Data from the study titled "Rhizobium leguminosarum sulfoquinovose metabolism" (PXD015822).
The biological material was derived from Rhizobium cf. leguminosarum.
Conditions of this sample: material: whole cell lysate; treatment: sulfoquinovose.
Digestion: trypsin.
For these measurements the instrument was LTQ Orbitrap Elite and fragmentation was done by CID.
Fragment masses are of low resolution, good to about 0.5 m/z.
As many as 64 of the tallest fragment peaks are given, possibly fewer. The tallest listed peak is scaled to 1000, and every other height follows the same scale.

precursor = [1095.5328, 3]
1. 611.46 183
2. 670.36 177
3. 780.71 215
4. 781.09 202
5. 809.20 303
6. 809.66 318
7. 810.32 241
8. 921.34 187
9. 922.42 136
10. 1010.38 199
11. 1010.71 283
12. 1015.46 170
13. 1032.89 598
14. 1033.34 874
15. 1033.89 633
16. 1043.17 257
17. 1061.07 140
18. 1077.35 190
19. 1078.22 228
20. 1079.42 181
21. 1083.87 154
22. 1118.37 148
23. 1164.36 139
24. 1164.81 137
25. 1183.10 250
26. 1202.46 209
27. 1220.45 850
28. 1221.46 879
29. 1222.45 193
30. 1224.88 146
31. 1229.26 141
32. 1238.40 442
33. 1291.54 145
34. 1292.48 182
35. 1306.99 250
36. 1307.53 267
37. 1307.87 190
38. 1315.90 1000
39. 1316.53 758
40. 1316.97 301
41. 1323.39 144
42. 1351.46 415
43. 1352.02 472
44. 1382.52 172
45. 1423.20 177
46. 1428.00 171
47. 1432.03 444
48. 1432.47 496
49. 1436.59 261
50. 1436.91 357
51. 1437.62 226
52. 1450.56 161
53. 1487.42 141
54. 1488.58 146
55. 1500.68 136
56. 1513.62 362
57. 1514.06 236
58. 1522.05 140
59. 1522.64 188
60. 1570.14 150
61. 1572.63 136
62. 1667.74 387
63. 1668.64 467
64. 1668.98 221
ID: AAVATGIAGVFVETHQDPDNAPSDGPNMVYLK
Conf.: high
Mods: none
Elemental formula: C144H222N38O48S
Calculated monoisotopic mass: 3283.5819 Da
Precursor mass error: -1.6 ppm
Cleavages seen: 14 of 31
Residues the ladder does not order: A1-V3, A4-T5, G6-I7, G9-F11, V12-D17, P18-N20, P22-D24, G25-N27
Ions assigned: 809.66 y15 2+, 921.34 y8, 922.42 y8 isotope, 1015.46 y29 3+, 1033.34 b21 2+, 1164.36 y21 2+, 1220.45 y11, 1291.54 y12, 1315.90 y24 2+, 1316.53 b27 2+, 1351.46 y25 2+, 1382.52 b28 2+, 1432.03 b29 2+, 1436.59 y27 2+, 1513.62 b30 2+, 1522.64 y29 2+, 1570.14 b31 2+, 1667.74 b17, 1668.64 b17 isotope